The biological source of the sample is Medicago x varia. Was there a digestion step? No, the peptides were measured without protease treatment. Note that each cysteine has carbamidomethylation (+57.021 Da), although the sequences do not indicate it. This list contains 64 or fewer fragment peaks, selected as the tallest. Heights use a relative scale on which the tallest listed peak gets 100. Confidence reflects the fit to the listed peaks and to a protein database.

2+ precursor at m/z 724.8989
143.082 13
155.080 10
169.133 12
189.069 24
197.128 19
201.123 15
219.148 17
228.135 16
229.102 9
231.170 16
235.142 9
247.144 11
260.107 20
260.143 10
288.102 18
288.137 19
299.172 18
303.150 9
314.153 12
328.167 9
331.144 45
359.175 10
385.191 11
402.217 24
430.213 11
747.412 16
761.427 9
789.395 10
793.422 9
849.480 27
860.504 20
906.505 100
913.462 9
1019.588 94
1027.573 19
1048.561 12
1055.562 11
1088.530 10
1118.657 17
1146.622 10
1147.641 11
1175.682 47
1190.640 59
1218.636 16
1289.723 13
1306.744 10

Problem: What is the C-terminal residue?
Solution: It is leucine or isoleucine (L/I).

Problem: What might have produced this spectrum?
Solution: AAMGVLGPRTTYVL [very high, 99%]

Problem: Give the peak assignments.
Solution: 143.082 (b2) | 155.080 (int. GP) | 189.069 (int. MG) | 231.170 (y2) | 260.107 (int. AMG) | 288.137 (int. MGV) | 303.150 (a4) | 331.144 (b4) | 359.175 (int. AMGV) | 402.217 (a5) | 430.213 (b5) | 849.480 (y7) | 906.505 (y8) | 1019.588 (y9) | 1027.573 (a11) | 1055.562 (b11) | 1118.657 (y10) | 1175.682 (y11) | 1190.640 (a12) | 1218.636 (b12)

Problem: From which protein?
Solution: Sedoheptulose-1,7-bisphosphatase, chloroplastic (11408199, G7JAP0, Medicago truncatula), residues 207 to 220 (not unique: other genes encoding it, 1).

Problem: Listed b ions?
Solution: b2, b4, b5, b11 and b12.

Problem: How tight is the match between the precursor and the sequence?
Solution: Expected m/z 724.9001; deviation -1.7 ppm.

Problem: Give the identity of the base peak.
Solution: The annotation at m/z 906.505 is y8, which stands for the last 8 residues (GPRTTYVL), charge 1+.